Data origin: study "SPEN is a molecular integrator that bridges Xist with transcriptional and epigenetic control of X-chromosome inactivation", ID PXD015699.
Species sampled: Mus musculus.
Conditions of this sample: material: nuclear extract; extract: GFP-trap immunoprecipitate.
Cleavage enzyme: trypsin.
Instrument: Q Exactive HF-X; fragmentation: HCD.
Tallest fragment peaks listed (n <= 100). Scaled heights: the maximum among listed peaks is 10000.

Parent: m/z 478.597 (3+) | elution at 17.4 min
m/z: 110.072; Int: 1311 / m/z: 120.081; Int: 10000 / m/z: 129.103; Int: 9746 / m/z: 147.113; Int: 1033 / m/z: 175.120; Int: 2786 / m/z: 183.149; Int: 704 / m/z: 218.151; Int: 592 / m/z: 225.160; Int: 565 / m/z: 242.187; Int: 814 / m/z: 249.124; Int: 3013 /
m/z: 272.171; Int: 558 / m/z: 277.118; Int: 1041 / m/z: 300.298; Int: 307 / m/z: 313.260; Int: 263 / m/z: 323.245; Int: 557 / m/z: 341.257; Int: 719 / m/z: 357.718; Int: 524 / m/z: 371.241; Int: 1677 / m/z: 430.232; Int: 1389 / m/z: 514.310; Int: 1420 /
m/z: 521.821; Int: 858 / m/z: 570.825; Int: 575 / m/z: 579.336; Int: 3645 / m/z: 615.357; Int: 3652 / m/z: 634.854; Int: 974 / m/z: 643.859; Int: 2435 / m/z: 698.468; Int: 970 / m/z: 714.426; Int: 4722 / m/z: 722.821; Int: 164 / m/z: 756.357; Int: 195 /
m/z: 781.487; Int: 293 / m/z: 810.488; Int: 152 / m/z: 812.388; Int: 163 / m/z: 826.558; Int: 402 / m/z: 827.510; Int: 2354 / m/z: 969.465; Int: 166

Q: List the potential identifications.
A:
1) FEDSEKAKKPVR (confidence 99%)

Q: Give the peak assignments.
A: 120.08 is imm F | 175.12 is y1 | 249.12 is a2 | 277.12 is b2 | 371.24 is y3 | 521.82 is y9^2 | 570.83 is y10-NH3^2 | 579.34 is y10^2 | 634.85 is y11-H2O^2 | 643.86 is y11^2 | 698.47 is y6 | 826.56 is y7

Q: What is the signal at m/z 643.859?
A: The m/z 643.859 peak is y11^2, meaning the last 11 residues (EDSEKAKKPVR), charge 2+.

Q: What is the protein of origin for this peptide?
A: Signal recognition particle receptor subunit alpha (Srpra, Q9DBG7), residues 139 to 150.

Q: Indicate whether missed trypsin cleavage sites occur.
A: Yes; the enzyme missed 2, after K6 and K8.

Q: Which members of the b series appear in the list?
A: b2.